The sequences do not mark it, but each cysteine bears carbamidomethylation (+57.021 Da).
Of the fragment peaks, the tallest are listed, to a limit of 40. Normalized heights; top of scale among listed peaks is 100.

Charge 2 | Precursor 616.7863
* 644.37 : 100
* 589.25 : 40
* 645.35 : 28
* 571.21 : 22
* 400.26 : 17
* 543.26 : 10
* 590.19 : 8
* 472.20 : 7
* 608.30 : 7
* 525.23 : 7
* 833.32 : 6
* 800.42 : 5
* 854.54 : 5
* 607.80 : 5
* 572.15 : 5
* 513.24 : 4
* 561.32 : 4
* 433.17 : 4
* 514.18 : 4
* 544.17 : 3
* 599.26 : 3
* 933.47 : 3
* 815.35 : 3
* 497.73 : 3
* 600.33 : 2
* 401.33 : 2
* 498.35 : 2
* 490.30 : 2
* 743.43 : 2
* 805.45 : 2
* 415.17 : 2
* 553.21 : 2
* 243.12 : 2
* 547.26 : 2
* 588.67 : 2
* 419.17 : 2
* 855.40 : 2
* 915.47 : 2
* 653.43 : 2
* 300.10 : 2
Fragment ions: 400.26 y3 +PQR | 644.37 y5 +PF | 800.42 y7 +GV | 433.17 b4 | 589.25 b6 +GV | 833.32 b8 +PF | 543.26 y10-H2O^2 | 300.10 b3-H2O | 415.17 b4-H2O | 472.20 b5-H2O | 571.21 b6-H2O | 815.35 b8-H2O | 561.32 a6 | 607.80 precursor-H2O^2 | 401.33 y3 13C | 572.15 b6-H2O 13C | 590.19 b6 13C | 645.35 y5 13C
Interpretation: EGMDGVPFPQR (confidence 0.99)
Modified residues: none | Elemental formula: C53H81N15O17S | Matched intensity: 81% | Cleavages seen: 3 of 10 | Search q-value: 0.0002 | Protein's organism: Prymnesium parvum | Observed mass: 1231.558 Da | Stretches of unproven order: E1-D4, G5-V6, P7-F8, P9-R11

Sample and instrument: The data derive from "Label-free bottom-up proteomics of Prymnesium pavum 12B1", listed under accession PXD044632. Derived from Prymnesium parvum. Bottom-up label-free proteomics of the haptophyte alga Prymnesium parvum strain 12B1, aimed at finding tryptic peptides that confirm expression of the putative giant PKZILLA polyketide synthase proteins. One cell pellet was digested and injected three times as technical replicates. Experimental condition: strain: 12B1; material: lyophilized cell pellet; extract: tryptic peptides (urea/SDS lysate). The digest was prepared with trypsin. Acquisition details: instrument Orbitrap Fusion, fragmentation CID. Fragments were measured at unit resolution, so match them within 0.5 m/z.